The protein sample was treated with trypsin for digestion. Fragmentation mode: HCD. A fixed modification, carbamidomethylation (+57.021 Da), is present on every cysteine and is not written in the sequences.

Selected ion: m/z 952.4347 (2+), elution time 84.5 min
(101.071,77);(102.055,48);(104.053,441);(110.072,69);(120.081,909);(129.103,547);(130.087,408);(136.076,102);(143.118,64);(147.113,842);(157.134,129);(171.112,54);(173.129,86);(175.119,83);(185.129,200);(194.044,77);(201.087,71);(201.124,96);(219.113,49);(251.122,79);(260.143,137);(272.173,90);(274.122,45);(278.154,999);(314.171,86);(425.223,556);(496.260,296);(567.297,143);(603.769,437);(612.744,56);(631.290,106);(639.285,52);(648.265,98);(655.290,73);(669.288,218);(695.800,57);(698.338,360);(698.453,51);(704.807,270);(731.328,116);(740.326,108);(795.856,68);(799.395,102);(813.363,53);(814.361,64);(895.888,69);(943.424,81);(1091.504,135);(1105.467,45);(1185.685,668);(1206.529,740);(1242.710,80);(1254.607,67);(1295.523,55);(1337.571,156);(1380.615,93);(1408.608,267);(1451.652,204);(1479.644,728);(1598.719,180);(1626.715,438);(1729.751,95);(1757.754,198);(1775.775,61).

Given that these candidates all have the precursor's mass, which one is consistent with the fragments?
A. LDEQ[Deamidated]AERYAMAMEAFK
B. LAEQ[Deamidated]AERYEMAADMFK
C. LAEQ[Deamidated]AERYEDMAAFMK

C, sequence LAEQ[Deamidated]AERYEDMAAFMK.

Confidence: 99%
Ions assigned: {"y2": 278.15, "imm. F": 120.08, "y1": 147.11, "b10": 1206.53, "b13": 1479.64, "y3": 425.22, "y1-H2O": 129.10, "imm. M": 104.05, "b14": 1626.72, "b10++": 603.77, "y1-NH3": 130.09, "y6": 698.34, "y4": 496.26, "b12++": 704.81, "b12": 1408.61, "b11++": 669.29, "a13": 1451.65, "b2": 185.13, "b15": 1757.75, "a14": 1598.72, "b11": 1337.57, "y5": 567.30, "y2-H2O": 260.14, "b9": 1091.50, "a2": 157.13, "y12++": 731.33, "b13++": 740.33, "y10++": 631.29, "imm. Y": 136.08, "b7": 799.40, "a15": 1729.75, "a12": 1380.62, "b3": 314.17, "precursor-H2O++": 943.42, "internal AE": 201.09, "y15++": 895.89, "y13++": 795.86, "y7": 813.36, "internal AF": 219.11, "imm. E": 102.06, "y9": 1105.47, "internal MAA": 274.12}